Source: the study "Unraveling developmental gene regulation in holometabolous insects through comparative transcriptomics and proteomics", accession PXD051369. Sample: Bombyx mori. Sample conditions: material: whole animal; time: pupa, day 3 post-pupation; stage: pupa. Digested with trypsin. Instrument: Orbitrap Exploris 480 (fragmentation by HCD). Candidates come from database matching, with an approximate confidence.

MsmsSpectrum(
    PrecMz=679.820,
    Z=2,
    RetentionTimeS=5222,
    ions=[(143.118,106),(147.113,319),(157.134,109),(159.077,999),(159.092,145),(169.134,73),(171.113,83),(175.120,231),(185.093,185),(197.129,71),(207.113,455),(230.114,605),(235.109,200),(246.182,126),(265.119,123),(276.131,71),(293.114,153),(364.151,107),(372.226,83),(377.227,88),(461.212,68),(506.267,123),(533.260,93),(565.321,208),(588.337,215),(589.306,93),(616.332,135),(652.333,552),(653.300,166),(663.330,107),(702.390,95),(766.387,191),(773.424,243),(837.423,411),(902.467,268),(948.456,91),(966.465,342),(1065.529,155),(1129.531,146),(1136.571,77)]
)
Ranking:
1. SAAYEALM(+15.99)EMVK - firm
Elemental formula: C58H95N13O20S2; Cleavages seen: 10 of 11; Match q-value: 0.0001; Measured neutral mass: 1357.625 Da; Residues whose order the peaks leave open: S1-A2
Fragment assignments: y1 = 147.113, b2 = 159.077, internal AY-CO = 207.113, b3 = 230.114, internal AY = 235.109, y2 = 246.182, internal YE-CO = 265.119, internal YE = 293.114, internal AYE = 364.151, y3 = 377.227, internal EALM(+15.99) = 461.212, y4 = 506.267, y5-CH4SO = 589.306, y5 = 653.300, y6-CH4SO = 702.390, y6 = 766.387, y7-CH4SO = 773.424, y7 = 837.423, y8-CH4SO = 902.467, y8-H2O = 948.456, y8 = 966.465, y9-CH4SO = 1065.529, y9 = 1129.531, y10-CH4SO = 1136.571